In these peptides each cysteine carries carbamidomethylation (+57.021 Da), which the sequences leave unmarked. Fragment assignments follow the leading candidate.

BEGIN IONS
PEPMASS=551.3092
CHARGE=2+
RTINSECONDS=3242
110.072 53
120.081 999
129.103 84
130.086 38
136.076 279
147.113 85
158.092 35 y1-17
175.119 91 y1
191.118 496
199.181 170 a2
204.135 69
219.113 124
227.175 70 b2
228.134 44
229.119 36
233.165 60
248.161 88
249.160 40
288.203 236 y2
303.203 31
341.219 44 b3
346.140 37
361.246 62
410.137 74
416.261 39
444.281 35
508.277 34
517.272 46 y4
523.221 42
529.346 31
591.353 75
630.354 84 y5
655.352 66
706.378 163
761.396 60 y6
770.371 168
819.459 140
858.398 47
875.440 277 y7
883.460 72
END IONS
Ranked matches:
1. LLNMLNDLR (almost certain)
PTMs: none; Chemical formula: C47H84N14O14S; Calculated monoisotopic mass: 1100.6012 Da; Precursor mass error: +2.4 ppm; Share of listed intensity explained: 24%; Bonds covered: 6 of 8; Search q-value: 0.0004; Protein match: Uncharacterized protein (TPE_0441, S5ZK42); Protein positions: 237-245; Precursor neutral mass: 1100.604 Da; Residues the ladder does not order: N6-D7
Probably mixed in: AFIDFM[Oxidation]LTK, 2+, precursor 551.29. Ions: y1 (147.113), b2 (219.113), y2 (248.161), y3 (361.246), y4 (508.277), y5 (655.352), y6 (770.371), y7 (883.460)

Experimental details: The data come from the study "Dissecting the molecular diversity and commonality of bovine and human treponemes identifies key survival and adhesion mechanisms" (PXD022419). The sample: organism: Treponema pedis; material: cell pellet. Proteins were proteolysed with trypsin. Spectrometer: Q Exactive.